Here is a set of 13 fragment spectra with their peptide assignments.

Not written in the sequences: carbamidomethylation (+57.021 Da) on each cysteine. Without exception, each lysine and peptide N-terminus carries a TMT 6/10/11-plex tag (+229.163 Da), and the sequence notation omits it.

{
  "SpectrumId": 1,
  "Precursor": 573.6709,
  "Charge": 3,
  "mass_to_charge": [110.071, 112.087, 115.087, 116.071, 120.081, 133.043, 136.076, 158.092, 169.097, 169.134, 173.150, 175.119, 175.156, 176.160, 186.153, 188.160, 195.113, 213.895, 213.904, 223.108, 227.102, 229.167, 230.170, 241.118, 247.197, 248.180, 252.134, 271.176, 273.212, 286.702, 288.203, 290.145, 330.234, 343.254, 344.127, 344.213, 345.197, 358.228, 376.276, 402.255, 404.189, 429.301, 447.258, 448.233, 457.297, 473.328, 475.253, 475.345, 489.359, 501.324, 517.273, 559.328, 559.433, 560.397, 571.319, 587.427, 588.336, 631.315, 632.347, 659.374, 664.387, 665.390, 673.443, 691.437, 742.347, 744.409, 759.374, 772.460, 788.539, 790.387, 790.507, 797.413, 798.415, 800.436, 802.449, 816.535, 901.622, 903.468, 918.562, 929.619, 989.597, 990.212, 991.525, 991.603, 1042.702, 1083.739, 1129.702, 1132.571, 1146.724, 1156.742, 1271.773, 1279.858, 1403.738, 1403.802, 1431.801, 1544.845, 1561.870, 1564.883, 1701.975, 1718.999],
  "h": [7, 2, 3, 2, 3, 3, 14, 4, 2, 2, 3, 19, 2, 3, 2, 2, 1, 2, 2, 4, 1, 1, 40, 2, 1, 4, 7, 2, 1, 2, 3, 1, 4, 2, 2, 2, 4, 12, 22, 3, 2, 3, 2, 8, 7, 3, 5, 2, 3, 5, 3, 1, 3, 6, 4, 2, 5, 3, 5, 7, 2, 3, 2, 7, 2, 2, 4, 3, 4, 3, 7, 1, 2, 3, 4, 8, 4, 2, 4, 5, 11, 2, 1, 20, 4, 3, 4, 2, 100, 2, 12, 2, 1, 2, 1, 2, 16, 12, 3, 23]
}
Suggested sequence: KTQILNDCLR
Probability correct: 90%
Chemical formula: C68[13C]8H133N19[15N]2O21S
Precursor error: -0.3 ppm
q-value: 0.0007
Order not fixed by the main ion series: T2-Q3
Fragment matches:
- y1, 175.119
- y2, 288.203
- y3, 448.233
- y6, 790.387
- y7, 903.468
- y9, 1132.571
- b1, 587.427
- b3, 816.535
- b4, 929.619
- b5, 1042.702
- b6, 1156.742
- b7, 1271.773
- b8, 1431.801
- y1-NH3, 158.092
- y2-NH3, 271.176
- a1, 559.433
- a3, 788.539
- a4, 901.622
- a8, 1403.802
- precursor, 1718.999
- Imm-R-NH3, 112.087
- Imm-C(cam), 133.043
- cleaved tag, 230.170

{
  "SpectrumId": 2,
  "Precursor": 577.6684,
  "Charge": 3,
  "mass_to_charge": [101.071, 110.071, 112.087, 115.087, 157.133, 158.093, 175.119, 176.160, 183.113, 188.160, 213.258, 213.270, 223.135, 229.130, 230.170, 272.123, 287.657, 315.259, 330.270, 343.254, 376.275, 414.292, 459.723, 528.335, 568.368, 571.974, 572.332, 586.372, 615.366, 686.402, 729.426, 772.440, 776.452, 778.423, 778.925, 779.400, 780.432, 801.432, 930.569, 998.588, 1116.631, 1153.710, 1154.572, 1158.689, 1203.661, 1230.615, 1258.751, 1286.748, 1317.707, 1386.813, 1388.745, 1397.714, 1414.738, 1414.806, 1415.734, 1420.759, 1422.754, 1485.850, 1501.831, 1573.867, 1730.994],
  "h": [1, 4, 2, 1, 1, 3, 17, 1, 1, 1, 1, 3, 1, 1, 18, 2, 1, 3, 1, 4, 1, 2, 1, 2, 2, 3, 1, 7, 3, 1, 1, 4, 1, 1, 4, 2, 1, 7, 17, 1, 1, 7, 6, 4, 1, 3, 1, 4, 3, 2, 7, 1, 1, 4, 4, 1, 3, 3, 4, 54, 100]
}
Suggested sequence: LANSADKQQAAR
Probability correct: 99%
Chemical formula: C67[13C]8H129N21[15N]2O23
Precursor error: -0.4 ppm
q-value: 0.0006
Order not fixed by the main ion series: none
Fragment matches:
- y1, 175.119
- y6, 930.569
- y8, 1116.631
- y9, 1203.661
- y10, 1317.707
- y11, 1388.745
- b1, 343.254
- b2, 414.292
- b3, 528.335
- b4, 615.366
- b5, 686.402
- b6, 801.432
- b7, 1158.689
- b8, 1286.748
- b9, 1414.806
- b10, 1485.850
- y1-NH3, 158.093
- y2-NH3, 229.130
- a1, 315.259
- a8, 1258.751
- a9, 1386.813
- precursor, 1730.994
- Imm-Q, 101.071
- Imm-R-NH3, 112.087
- cleaved tag, 230.170

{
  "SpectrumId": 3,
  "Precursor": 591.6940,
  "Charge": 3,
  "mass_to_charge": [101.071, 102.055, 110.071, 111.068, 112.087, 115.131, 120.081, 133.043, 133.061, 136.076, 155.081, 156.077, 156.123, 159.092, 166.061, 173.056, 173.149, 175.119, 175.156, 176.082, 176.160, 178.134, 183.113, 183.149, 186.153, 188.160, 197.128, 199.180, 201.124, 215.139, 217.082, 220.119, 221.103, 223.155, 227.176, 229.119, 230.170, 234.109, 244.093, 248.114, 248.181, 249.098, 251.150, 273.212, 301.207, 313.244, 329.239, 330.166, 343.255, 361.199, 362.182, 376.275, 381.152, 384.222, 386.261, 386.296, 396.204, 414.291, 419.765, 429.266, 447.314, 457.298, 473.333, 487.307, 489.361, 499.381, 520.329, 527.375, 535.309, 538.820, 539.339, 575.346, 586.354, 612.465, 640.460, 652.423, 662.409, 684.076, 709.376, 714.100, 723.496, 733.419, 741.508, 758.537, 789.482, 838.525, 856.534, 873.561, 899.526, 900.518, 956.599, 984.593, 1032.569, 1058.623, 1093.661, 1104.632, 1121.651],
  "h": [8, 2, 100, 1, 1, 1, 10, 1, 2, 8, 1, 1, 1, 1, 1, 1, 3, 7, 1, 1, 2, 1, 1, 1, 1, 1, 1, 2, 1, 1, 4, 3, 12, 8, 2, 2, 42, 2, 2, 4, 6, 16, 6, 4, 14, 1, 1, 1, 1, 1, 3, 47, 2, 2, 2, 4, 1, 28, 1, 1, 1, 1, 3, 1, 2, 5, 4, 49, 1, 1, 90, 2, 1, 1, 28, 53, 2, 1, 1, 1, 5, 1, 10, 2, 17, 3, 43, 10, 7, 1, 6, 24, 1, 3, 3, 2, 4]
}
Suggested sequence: ALLLTDQHLYK
Probability correct: 99%
Chemical formula: C77[13C]8H139N17[15N]2O21
Precursor error: -0.0 ppm
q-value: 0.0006
Order not fixed by the main ion series: none
Fragment matches:
- y1, 376.275
- y2, 539.339
- y3, 652.423
- y4, 789.482
- y6, 1032.569
- b1, 301.207
- b2, 414.291
- b3, 527.375
- b4, 640.460
- b5, 741.508
- b6, 856.534
- b7, 984.593
- b8, 1121.651
- y5-NH3, 900.518
- b5-H2O, 723.496
- b6-H2O, 838.525
- b8-NH3, 1104.632
- a1, 273.212
- a2, 386.296
- a3, 499.381
- a4, 612.465
- a7, 956.599
- a8, 1093.661
- internal-LT-H2O, 197.128
- internal-LL-CO, 199.180
- internal-LT, 215.139
- internal-TD, 217.082
- internal-HL-CO, 223.155
- internal-LL, 227.176
- internal-DQ, 244.093
- internal-HL, 251.150
- internal-LTD, 330.166
- internal-DQH, 381.152
- Imm-Q, 101.071
- Imm-H, 110.071
- Imm-Y, 136.076
- cleaved tag, 230.170

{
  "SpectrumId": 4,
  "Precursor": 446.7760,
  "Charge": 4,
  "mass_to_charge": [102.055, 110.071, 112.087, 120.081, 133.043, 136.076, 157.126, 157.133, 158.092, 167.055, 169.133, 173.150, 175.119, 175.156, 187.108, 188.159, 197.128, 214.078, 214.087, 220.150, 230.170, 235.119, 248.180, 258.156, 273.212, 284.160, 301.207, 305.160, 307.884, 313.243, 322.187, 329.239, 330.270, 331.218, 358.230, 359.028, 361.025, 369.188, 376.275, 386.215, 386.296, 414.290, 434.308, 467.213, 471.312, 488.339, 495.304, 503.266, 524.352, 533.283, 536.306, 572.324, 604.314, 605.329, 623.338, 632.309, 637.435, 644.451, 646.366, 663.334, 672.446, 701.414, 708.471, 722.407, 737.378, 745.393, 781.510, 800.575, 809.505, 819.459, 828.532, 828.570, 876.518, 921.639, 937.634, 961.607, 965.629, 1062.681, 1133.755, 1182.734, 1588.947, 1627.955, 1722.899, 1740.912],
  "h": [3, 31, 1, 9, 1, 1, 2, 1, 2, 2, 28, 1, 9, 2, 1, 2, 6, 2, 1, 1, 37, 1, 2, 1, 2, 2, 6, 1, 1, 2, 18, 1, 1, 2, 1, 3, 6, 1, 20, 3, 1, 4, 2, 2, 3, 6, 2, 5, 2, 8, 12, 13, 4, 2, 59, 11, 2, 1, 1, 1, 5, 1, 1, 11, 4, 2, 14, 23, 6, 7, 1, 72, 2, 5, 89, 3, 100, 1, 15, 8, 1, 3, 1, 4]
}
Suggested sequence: ALGKHPVSCK
Probability correct: 99%
Chemical formula: C71[13C]12H141N18[15N]3O19S
Precursor error: +0.1 ppm
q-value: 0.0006
Order not fixed by the main ion series: none
Fragment matches:
- y1, 376.275
- y2, 536.306
- y3, 623.338
- y4, 722.407
- y5, 819.459
- b1, 301.207
- b2, 414.290
- b3, 471.312
- b4, 828.570
- b5, 965.629
- b6, 1062.681
- y3-H2O, 605.329
- a1, 273.212
- a2, 386.296
- a4, 800.575
- a5, 937.634
- internal-PV-CO, 169.133
- internal-VS, 187.108
- internal-PV, 197.128
- internal-HP, 235.119
- internal-PVS, 284.160
- Imm-H, 110.071
- Imm-C(cam), 133.043
- cleaved tag, 230.170

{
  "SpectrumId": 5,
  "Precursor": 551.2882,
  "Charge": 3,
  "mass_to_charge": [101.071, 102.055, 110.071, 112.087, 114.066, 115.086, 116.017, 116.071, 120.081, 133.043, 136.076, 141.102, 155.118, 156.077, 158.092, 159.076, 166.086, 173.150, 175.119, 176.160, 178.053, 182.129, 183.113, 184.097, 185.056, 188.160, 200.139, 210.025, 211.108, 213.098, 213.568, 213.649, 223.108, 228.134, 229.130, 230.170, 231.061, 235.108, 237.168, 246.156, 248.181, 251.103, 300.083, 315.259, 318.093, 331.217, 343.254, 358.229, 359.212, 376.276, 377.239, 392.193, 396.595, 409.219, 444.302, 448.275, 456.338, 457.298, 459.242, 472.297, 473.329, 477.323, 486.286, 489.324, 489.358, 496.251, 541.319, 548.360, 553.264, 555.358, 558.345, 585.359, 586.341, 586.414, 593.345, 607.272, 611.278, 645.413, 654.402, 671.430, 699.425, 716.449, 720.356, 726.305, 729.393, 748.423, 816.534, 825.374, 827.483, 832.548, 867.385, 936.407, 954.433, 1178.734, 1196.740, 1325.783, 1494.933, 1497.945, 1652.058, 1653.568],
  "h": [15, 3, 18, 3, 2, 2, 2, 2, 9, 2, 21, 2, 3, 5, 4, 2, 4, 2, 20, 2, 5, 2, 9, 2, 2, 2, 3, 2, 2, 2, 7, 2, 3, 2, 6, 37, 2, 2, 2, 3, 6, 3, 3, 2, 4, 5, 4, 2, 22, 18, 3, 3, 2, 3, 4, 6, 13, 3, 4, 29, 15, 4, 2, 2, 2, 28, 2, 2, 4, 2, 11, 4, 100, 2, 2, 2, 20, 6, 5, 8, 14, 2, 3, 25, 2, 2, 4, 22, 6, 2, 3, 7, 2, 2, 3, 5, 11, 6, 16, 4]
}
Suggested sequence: ELNIQVDDSYAR
Probability correct: 99%
Chemical formula: C68[13C]4H115N18[15N]O25
Precursor error: +0.7 ppm
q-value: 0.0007
Order not fixed by the main ion series: none
Fragment matches:
- y1, 175.119
- y2, 246.156
- y3, 409.219
- y4, 496.251
- y5, 611.278
- y6, 726.305
- y7, 825.374
- b1, 359.212
- b2, 472.297
- b3, 586.341
- b4, 699.425
- b5, 827.483
- y1-NH3, 158.092
- y2-NH3, 229.130
- y3-NH3, 392.193
- y8-NH3, 936.407
- a1, 331.217
- a2, 444.302
- a3, 558.345
- a4, 671.430
- internal-LN-CO, 200.139
- internal-SY-CO, 223.108
- internal-LN, 228.134
- internal-DD, 231.061
- internal-YA, 235.108
- internal-SY, 251.103
- internal-DDS-H2O, 300.083
- internal-DDS, 318.093
- Imm-Q, 101.071
- Imm-E, 102.055
- Imm-R-NH3, 112.087
- Imm-Y, 136.076
- cleaved tag, 230.170

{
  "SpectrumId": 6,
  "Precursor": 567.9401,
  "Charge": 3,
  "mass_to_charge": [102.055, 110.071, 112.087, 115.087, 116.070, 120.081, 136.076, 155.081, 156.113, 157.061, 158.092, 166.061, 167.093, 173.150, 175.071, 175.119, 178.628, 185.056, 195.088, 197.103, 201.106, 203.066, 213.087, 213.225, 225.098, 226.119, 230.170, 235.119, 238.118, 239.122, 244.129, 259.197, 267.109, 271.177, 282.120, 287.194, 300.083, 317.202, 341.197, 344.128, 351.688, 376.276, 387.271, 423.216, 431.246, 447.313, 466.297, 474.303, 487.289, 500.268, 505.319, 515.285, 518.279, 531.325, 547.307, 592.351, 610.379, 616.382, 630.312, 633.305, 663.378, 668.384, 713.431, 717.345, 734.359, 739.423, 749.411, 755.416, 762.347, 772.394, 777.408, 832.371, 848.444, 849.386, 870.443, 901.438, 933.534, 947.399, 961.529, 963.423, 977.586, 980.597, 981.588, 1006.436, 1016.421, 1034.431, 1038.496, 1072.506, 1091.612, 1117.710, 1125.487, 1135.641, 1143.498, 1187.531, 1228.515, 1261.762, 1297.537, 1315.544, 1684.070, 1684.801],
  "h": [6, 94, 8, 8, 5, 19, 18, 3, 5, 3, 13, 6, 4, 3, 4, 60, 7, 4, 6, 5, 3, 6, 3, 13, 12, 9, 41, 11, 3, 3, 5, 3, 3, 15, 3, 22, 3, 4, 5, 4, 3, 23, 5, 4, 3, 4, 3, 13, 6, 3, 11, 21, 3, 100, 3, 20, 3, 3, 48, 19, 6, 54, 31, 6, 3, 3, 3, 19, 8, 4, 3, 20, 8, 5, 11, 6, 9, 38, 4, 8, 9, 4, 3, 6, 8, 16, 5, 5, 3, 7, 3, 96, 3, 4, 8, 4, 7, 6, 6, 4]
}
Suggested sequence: GPMDSDDSHGSVLR
Probability correct: 99%
Chemical formula: C66[13C]4H113N20[15N]O26S
Precursor error: -0.4 ppm
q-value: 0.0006
Order not fixed by the main ion series: P2-M3, V12-L13
Fragment matches:
- y1, 175.119
- y3, 387.271
- y4, 474.303
- y5, 531.325
- y6, 668.384
- y7, 755.416
- y8, 870.443
- y10, 1072.506
- y11, 1187.531
- b1, 287.194
- b3, 515.285
- b4, 630.312
- b5, 717.345
- b6, 832.371
- b7, 947.399
- b8, 1034.431
- b10, 1228.515
- b11, 1315.544
- y1-NH3, 158.092
- y2-NH3, 271.177
- b8-H2O, 1016.421
- b11-H2O, 1297.537
- a1, 259.197
- a3, 487.289
- a8, 1006.436
- internal-HG-CO, 167.093
- internal-DS-CO, 175.071
- internal-DS-H2O, 185.056
- internal-HG, 195.088
- internal-SH-CO, 197.103
- internal-DS, 203.066
- internal-SH, 225.098
- internal-GSV-H2O, 226.119
- internal-GSV, 244.129
- internal-SHG, 282.120
- internal-PMD, 344.128
- Imm-H, 110.071
- Imm-R-NH3, 112.087
- cleaved tag, 230.170

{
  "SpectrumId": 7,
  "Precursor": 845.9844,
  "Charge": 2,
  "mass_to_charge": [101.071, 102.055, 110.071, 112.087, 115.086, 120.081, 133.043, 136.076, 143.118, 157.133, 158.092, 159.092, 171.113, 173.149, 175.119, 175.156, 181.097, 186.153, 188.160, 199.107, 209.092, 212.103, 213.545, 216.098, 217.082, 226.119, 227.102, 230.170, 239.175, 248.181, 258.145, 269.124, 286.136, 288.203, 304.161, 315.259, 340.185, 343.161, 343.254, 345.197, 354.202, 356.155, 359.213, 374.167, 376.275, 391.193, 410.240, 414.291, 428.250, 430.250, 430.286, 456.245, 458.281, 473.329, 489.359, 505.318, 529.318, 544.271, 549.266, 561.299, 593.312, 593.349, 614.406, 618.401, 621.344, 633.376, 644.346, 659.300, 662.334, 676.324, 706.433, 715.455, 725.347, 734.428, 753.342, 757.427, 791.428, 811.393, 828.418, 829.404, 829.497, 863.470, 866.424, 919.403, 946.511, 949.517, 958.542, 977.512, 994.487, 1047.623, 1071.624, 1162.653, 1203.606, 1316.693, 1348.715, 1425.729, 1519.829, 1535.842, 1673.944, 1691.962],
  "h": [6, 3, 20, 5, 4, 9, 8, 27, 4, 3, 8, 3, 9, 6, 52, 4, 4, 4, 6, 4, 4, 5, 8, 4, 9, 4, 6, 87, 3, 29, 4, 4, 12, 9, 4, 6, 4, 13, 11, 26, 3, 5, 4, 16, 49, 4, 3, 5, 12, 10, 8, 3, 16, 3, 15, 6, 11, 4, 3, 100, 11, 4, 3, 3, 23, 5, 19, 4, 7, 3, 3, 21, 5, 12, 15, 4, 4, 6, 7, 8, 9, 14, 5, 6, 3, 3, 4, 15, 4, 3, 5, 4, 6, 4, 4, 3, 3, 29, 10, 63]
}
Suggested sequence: LADDLSTLQEK
Probability correct: 90%
Chemical formula: C68[13C]8H129N15[15N]2O25
Precursor error: -0.7 ppm
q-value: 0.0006
Order not fixed by the main ion series: S6-L8
Fragment matches:
- y1, 376.275
- y2, 505.318
- y3, 633.376
- y7, 1047.623
- y8, 1162.653
- y10, 1348.715
- b1, 343.254
- b2, 414.291
- b3, 529.318
- b4, 644.346
- b5, 757.427
- y5-H2O, 829.497
- a1, 315.259
- Imm-Q, 101.071
- Imm-E, 102.055
- cleaved tag, 230.170

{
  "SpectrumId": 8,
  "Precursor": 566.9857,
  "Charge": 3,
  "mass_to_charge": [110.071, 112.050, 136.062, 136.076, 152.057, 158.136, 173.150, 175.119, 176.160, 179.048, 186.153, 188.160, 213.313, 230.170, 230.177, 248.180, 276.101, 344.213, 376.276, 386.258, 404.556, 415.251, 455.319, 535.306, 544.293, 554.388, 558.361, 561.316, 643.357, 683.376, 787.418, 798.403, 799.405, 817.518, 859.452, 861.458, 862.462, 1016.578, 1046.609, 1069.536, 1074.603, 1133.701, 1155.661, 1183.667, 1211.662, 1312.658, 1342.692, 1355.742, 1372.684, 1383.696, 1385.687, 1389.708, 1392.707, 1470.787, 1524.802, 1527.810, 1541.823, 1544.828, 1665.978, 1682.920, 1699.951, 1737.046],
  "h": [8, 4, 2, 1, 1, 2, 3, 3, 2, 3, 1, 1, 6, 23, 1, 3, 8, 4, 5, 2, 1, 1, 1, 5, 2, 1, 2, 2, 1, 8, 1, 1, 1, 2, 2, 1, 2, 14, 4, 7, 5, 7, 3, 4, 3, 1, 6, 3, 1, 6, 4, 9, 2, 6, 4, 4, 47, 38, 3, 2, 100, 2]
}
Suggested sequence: NAEKDFCK
Probability correct: 90%
Chemical formula: C66[13C]12H126N15[15N]3O21S
Precursor error: -1.6 ppm
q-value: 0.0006
Order not fixed by the main ion series: F6-C7
Fragment matches:
- y1, 376.276
- y3, 683.376
- y4, 798.403
- y5, 1155.661
- y7, 1355.742
- b1, 344.213
- b2, 415.251
- b3, 544.293
- b5, 1016.578
- precursor-NH3^3, 561.316
- cleaved tag, 230.170
- y4 M+1, 799.405

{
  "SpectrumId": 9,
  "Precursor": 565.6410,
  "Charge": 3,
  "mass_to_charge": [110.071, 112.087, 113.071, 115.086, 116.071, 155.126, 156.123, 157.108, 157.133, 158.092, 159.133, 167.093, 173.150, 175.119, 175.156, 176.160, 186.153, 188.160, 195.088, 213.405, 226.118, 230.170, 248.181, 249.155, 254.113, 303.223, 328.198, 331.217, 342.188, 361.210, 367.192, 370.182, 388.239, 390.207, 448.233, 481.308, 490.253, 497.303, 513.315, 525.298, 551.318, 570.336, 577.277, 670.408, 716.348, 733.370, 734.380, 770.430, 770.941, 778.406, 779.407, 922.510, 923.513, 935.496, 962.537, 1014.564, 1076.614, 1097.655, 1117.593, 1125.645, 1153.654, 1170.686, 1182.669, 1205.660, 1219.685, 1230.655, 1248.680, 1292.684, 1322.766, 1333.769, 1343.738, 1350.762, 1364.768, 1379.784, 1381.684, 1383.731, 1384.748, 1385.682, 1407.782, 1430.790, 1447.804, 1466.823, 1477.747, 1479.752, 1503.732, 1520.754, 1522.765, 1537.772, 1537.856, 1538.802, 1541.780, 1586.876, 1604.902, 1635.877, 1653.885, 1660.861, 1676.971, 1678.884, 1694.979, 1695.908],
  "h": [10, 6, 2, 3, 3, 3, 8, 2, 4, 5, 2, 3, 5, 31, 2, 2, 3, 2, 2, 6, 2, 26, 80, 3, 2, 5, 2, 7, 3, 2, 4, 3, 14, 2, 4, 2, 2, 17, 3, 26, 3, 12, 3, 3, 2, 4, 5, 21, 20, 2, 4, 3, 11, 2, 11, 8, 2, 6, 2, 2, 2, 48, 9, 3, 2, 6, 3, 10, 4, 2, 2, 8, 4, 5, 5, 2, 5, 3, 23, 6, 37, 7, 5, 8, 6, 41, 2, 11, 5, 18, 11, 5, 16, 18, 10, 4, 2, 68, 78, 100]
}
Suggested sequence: MEKDREICR
Probability correct: 90%
Chemical formula: C64[13C]8H125N19[15N]2O21S2
Precursor error: +0.1 ppm
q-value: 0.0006
Order not fixed by the main ion series: K3-D4, I7-C8
Fragment matches:
- y1, 175.119
- y3, 448.233
- y4, 577.277
- y5, 733.370
- y5^2, 367.192
- y7, 1205.660
- b1, 361.210
- b2, 490.253
- b4, 962.537
- y1-H2O, 157.108
- y1-NH3, 158.092
- y5-NH3, 716.348
- b6-NH3, 1230.655
- b7-NH3, 1343.738
- Imm-R-NH3, 112.087
- cleaved tag, 230.170

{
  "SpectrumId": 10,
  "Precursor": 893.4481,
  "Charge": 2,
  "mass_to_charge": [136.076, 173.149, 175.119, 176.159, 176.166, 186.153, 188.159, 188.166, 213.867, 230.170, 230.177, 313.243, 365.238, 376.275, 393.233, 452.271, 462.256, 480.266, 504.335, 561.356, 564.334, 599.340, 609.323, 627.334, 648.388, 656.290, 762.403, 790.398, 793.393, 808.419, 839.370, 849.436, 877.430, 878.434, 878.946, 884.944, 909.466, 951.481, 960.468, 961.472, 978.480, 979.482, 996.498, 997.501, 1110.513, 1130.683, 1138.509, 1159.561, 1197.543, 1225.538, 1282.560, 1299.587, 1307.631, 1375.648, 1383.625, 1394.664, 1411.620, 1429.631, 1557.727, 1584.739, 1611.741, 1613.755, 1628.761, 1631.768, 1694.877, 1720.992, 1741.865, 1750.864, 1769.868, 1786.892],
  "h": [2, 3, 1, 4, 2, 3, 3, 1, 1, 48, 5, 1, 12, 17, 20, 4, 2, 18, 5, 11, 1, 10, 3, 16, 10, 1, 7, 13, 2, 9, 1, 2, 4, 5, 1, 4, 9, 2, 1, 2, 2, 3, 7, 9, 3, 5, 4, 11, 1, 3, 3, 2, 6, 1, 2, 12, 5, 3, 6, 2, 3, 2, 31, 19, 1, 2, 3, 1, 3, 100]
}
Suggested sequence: YSFYSTCSGQK
Probability correct: 99%
Chemical formula: C74[13C]8H122N16[15N]2O24S
Precursor error: +0.4 ppm
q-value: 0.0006
Order not fixed by the main ion series: none
Fragment matches:
- y1, 376.275
- y2, 504.335
- y3, 561.356
- y4, 648.388
- y5, 808.419
- y6, 909.466
- y7, 996.498
- y8, 1159.561
- b1, 393.233
- b2, 480.266
- b3, 627.334
- b4, 790.398
- b5, 877.430
- b6, 978.480
- b7, 1138.509
- b8, 1225.538
- b9, 1282.560
- y10-H2O, 1375.648
- b2-H2O, 462.256
- b3-H2O, 609.323
- b6-H2O, 960.468
- a1, 365.238
- a2, 452.271
- a3, 599.340
- a4, 762.403
- a5, 849.436
- a7, 1110.513
- a8, 1197.543
- Imm-Y, 136.076
- cleaved tag, 230.170
- y7 M+1, 997.501

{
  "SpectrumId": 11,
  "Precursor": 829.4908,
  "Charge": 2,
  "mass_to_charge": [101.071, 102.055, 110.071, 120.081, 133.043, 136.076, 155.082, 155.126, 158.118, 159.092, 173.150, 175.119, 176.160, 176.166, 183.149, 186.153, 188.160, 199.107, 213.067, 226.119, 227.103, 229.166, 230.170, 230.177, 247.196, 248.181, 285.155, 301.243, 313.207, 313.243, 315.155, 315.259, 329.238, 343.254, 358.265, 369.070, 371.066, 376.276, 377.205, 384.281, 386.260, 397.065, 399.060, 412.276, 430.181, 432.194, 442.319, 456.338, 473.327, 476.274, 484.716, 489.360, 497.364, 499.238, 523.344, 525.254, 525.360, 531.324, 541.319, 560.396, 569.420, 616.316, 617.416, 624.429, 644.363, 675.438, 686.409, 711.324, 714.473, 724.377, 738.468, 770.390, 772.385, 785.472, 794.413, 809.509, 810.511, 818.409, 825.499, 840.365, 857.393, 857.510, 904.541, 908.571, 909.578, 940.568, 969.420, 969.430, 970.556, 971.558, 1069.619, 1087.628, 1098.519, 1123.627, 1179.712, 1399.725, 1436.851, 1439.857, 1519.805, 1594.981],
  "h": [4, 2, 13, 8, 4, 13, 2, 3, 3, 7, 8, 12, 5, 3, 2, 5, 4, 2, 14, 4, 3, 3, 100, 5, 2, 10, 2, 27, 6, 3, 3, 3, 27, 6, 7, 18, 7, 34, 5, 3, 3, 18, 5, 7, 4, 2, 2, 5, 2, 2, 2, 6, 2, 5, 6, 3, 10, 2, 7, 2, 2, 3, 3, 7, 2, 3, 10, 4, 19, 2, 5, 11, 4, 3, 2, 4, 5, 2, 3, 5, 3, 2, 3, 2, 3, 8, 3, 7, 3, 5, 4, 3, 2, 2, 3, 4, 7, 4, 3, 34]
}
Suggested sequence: M[+15.9949]VLVNAVYFK
Probability correct: 90%
Chemical formula: C73[13C]8H130N14[15N]2O18S
Precursor error: -0.5 ppm
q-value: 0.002
Order not fixed by the main ion series: N5-A6
Fragment matches:
- y1, 376.276
- y2, 523.344
- y3, 686.409
- y4, 785.472
- y6, 970.556
- y7, 1069.619
- b1, 377.205
- b2, 476.274
- y1-H2O, 358.265
- b2-CH4SO, 412.276
- b3-CH4SO, 525.360
- b4-CH4SO, 624.429
- b5-CH4SO, 738.468
- b6-CH4SO, 809.509
- b7-CH4SO, 908.571
- Imm-F, 120.081
- Imm-Y, 136.076
- cleaved tag, 230.170

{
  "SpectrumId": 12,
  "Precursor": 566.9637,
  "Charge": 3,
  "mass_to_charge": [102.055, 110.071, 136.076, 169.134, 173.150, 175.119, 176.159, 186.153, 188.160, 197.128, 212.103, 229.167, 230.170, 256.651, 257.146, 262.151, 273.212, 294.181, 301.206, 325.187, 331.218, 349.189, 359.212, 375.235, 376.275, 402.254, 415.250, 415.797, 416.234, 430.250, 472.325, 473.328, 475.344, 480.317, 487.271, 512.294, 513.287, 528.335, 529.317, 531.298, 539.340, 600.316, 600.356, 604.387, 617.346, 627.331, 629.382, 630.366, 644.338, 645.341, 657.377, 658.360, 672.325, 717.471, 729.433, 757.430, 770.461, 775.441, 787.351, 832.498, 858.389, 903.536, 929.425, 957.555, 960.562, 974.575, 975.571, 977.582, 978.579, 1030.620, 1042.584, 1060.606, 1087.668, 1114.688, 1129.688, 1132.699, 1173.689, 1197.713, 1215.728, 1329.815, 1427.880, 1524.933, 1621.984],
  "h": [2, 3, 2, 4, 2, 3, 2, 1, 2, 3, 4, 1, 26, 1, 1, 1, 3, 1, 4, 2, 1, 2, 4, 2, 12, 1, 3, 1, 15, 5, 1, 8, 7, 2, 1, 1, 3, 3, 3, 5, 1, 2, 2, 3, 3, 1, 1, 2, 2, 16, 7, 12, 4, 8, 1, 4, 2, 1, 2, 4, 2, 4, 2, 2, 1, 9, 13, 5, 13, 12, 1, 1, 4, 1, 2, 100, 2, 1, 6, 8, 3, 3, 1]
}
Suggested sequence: QGLELAADCHLSR
Probability correct: 90%
Chemical formula: C68[13C]4H120N21[15N]O23S
Precursor error: -1.7 ppm
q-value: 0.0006
Order not fixed by the main ion series: Q1-G2
Fragment matches:
- y1, 175.119
- y2, 262.151
- y3, 375.235
- y4, 512.294
- y4^2, 256.651
- y5, 672.325
- y6, 787.351
- y7, 858.389
- y8, 929.425
- b2, 415.250
- b3, 528.335
- b4, 657.377
- b5, 770.461
- a4, 629.382
- Imm-E, 102.055
- Imm-H, 110.071
- cleaved tag, 230.170

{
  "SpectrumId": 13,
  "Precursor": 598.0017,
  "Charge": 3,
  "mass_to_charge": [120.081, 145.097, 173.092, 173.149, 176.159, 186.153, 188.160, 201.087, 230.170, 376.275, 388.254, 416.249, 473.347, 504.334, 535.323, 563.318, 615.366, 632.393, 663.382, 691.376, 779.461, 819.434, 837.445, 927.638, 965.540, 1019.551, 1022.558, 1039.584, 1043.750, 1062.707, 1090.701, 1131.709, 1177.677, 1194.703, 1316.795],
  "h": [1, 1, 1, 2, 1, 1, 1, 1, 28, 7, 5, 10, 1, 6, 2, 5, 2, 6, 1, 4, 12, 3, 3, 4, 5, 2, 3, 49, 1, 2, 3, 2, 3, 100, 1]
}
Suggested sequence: KILNYPEQEEA
Probability correct: 90%
Chemical formula: C75[13C]8H132N16[15N]2O25
Precursor error: +0.7 ppm
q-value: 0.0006
Order not fixed by the main ion series: K1-N4, P6-E7, Q8-A11
Fragment matches:
- b4, 927.638
- b5, 1090.701
- b7, 1316.795
- y2-H2O, 201.087
- a5, 1062.707
- cleaved tag, 230.170

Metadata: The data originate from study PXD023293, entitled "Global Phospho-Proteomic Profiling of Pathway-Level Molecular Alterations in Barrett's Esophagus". The sample is from Homo sapiens. Protein digestion was performed with trypsin. MS/MS acquired on Q Exactive HF-X. Processing: isotope clusters collapsed and converted to charge 1; other peaks left as measured.